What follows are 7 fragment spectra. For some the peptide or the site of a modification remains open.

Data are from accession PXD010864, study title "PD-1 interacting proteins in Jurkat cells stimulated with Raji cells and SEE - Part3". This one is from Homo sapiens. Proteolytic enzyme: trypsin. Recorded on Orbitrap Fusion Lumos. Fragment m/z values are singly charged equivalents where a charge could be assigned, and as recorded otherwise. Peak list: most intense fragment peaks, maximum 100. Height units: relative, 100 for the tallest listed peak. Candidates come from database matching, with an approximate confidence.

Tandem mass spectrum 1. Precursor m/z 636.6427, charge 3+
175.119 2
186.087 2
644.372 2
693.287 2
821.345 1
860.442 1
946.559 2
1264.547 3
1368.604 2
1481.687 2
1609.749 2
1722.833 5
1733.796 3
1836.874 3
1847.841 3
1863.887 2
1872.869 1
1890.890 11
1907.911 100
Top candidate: ANLQIDQINTDLNLER + a calcium ion in place of two protons (+37.947 Da) (site open)
Match probability: 90%
Protein: Myosin-9 (MYH9, P35579); Observed mass: 1906.906 Da
Marked peaks: y1 175.119, b2 186.087, y5 644.372, b6 693.287, b7 821.345, y7 860.442, b11 1264.547, y11 1368.604, y12 1481.687, y13 1609.749, y14 1722.833, b15 1733.796, y15 1836.874, precursor 1907.911

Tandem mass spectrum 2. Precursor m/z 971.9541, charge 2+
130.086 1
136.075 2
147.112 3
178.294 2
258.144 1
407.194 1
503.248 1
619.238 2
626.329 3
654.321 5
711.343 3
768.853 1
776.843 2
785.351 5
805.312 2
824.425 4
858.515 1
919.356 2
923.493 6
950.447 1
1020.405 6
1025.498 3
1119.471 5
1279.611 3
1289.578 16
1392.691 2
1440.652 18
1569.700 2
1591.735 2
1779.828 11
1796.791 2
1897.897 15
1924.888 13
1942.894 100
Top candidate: YPIEHGIITNWD(-18.01)DMEK
Match probability: 75%
Not ruled out: YPIEHGIITNWDD(-18.01)MEK (15%)
Observed mass: 1941.894 Da
Marked peaks for the leading candidate: y1-NH3 130.086, imm. Y 136.075, y1 147.112, y2-H2O 258.144, y3 407.194, b4 503.248, y5 619.238, b11-NH3++ 654.321, b12++ 711.343, b13++ 768.853, y13-NH3++ 776.843, y13++ 785.351, y6 805.312, y7 919.356, b8 923.493, y8 1020.405, y12 1440.652, y13 1569.700, y15 1779.828, b15 1796.791, precursor 1942.894

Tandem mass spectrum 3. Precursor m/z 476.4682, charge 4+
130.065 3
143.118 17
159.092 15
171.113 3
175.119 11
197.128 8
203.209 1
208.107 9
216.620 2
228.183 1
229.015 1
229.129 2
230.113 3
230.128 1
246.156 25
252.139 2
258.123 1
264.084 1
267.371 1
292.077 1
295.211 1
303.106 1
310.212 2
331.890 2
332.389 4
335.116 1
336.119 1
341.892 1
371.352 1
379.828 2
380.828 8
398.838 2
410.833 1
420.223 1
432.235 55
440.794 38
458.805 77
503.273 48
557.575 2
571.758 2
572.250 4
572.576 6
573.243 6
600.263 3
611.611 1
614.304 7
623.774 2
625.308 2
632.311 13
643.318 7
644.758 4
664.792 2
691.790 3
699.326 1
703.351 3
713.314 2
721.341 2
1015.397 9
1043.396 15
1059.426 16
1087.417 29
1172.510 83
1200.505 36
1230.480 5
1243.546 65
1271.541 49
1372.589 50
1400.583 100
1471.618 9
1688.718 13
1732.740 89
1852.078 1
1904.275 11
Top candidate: no reliable match
Observed mass: 1901.844 Da

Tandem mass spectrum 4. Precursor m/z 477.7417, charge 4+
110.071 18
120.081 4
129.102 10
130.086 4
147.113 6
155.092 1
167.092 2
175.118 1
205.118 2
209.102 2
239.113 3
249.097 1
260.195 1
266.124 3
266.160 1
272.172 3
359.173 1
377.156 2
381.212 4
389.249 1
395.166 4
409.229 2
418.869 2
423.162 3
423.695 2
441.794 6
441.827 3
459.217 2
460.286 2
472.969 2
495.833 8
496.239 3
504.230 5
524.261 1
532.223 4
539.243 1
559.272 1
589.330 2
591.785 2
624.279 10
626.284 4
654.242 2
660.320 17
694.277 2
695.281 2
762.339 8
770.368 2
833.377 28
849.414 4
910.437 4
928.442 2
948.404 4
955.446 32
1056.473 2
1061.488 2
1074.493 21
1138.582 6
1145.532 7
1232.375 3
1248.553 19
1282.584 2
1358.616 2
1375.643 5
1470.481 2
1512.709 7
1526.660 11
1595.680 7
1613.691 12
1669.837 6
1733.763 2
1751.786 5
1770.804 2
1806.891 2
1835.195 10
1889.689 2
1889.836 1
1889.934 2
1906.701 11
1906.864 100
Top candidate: THVTHH(+57.02)PISDHEATLR
Match probability: 20%
Not ruled out: THVTH(+57.02)HPISDHEATLR (20%)
Observed mass: 1906.938 Da
Marked peaks for the leading candidate: imm. H 110.071, y1 175.118, b2 239.113, y3 389.249, y4 460.286, y13+++ 524.261, y5 589.330, b10++ 591.785, b11++ 660.320, b6 770.368, b7-H2O 849.414, y8-H2O 910.437, y8 928.442, y10 1138.582, y14 1669.837, y15 1806.891

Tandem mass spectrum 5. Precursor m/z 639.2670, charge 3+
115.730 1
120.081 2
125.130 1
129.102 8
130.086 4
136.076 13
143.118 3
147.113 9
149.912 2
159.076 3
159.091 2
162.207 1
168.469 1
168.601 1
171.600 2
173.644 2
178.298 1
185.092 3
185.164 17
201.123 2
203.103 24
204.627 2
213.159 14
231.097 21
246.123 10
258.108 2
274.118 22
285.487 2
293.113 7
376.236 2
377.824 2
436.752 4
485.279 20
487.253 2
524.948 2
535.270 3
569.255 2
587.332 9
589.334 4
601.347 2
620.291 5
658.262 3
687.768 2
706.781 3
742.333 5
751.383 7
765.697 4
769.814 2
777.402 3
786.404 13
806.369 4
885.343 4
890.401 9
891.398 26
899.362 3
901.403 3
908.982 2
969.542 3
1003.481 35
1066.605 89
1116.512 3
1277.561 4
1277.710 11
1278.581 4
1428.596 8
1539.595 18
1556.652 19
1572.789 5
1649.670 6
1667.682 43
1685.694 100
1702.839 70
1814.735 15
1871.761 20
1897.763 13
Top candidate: TEEQIAAEEAWNETEK + a calcium ion in place of two protons (+37.947 Da) (site open)
Match probability: 90%
Protein: Unconventional myosin-XVIIIa (MYO18A, Q92614); Observed mass: 1914.779 Da
Marked peaks: y1-H2O 129.102, y1-NH3 130.086, y1 147.113, imm. W 159.091, a2 203.103, b2 231.097, y5 620.291, y11++ 658.262, y6 806.369, y15-NH3++ 899.362, y12 1428.596, b13 1539.595, y13 1556.652, y14-H2O 1667.682, y14 1685.694, y15 1814.735

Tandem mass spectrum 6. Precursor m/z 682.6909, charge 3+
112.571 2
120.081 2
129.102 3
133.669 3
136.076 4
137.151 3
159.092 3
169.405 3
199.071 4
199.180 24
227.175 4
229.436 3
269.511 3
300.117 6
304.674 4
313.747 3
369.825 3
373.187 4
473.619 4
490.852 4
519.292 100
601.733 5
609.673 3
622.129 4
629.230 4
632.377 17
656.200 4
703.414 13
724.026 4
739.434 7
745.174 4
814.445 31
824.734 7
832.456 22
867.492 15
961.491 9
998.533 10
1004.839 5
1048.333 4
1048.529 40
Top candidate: IIGLDQVAGMSET(+27.99)ALPGAFK
Match probability: 40%
Observed mass: 2045.051 Da
Marked peaks: imm. F 120.081, y1-H2O 129.102, a2 199.180, b2 227.175, internal-PGAF 373.187, y5 519.292, y6 632.377, y7 703.414, b7 739.434, y8-H2O 814.445, y8 832.456, b9 867.492, y9 961.491, b10 998.533, y10 1048.529

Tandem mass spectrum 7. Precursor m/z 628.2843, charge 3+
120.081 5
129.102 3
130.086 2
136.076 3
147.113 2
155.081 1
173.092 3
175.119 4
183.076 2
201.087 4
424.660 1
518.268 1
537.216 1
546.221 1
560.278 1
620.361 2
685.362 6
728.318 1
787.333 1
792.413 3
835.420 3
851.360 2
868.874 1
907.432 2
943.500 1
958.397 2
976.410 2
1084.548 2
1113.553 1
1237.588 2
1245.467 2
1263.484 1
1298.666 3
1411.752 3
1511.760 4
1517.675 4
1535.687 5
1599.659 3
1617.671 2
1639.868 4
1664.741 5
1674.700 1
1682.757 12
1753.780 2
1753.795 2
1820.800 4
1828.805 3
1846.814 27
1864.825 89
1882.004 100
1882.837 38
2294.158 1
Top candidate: EAFSLFDKDGDGTITTK + a calcium ion in place of two protons (+37.947 Da) (site open)
Match probability: 90%
Protein: Calmodulin-1 (CALM1, P0DP23); Observed mass: 1881.831 Da
Marked peaks: imm. F 120.081, y1-H2O 129.102, y1-NH3 130.086, y1 147.113, a2 173.092, b2-H2O 183.076, b2 201.087, y10++ 518.268, b9-H2O++ 537.216, b9++ 546.221, y6 620.361, y8 792.413, b16++ 868.874, y9 907.432, b8-H2O 958.397, b8 976.410, b11-H2O 1245.467, b11 1263.484, y14-H2O 1517.675, y14 1535.687, b15-H2O 1617.671, y15-H2O 1664.741, y15 1682.757, y16 1753.795, precursor 1882.837